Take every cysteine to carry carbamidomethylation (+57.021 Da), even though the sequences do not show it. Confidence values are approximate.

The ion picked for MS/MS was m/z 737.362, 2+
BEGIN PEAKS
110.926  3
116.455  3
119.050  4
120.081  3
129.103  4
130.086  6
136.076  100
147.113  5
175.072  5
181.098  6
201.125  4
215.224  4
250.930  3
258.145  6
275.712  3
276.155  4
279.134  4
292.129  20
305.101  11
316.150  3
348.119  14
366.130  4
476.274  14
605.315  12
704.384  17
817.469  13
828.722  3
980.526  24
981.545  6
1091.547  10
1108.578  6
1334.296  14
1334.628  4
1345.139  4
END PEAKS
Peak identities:
129.103 y1-H2O
130.086 y1-NH3
136.076 Y immonium
147.113 y1
175.072 a2
201.125 int SI
258.145 y2-H2O
276.155 y2
292.129 int YQ
316.150 int VES
348.119 b3-H2O
366.130 b3
476.274 y4
605.315 y5
704.384 y6
817.469 y7
980.526 y8
Sequence: DSYQYLVESIEK
Match probability: 0.99
Chemical formula: C66H100N14O24
Calculated mass: 1472.7035 Da
Matched intensity: 73%
Measured neutral mass: 1472.709 Da
Order taken from the database: D1-Y3, S9-I10

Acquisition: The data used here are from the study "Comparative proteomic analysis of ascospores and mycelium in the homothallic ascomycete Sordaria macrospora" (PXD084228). The sample was sourced from Sordaria macrospora. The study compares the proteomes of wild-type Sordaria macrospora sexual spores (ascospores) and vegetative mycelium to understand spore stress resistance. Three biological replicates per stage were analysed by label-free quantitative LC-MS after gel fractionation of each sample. Digestion of the proteins employed trypsin. Mass spectrometer: Q Exactive HF. Fragmentation method: HCD.